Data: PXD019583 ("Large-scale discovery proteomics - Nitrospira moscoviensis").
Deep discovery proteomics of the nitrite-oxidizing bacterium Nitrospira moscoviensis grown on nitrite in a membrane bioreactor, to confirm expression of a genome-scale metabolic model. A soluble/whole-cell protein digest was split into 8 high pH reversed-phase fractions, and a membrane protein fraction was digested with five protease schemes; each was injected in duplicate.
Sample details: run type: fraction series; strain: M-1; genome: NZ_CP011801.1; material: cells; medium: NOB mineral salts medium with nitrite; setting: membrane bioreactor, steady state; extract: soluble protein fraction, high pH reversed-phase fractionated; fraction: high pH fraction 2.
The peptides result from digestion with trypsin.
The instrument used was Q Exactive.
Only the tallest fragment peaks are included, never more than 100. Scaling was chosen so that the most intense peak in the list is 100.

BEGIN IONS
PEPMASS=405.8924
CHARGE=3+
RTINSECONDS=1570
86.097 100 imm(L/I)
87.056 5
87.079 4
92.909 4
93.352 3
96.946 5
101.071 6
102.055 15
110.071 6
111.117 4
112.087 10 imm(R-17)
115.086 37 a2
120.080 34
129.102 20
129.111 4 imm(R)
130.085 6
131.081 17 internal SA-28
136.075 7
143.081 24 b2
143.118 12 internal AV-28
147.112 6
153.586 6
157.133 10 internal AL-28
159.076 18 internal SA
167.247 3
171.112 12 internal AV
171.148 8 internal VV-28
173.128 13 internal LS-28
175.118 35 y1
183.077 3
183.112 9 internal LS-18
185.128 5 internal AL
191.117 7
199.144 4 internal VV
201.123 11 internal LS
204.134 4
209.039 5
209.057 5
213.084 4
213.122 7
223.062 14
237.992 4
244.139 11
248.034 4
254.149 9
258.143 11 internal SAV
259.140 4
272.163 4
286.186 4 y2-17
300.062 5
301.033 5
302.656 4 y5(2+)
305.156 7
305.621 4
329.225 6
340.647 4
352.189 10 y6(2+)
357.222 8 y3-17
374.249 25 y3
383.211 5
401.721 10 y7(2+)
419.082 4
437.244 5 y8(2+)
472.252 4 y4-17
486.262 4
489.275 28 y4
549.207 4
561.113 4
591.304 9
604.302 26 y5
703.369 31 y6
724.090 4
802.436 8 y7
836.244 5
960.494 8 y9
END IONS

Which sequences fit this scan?
1. AALSAVVDN[+0.9840]AKR 99%

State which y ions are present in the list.
y1, y3, y4, y5, y6, y7, y8 and y9.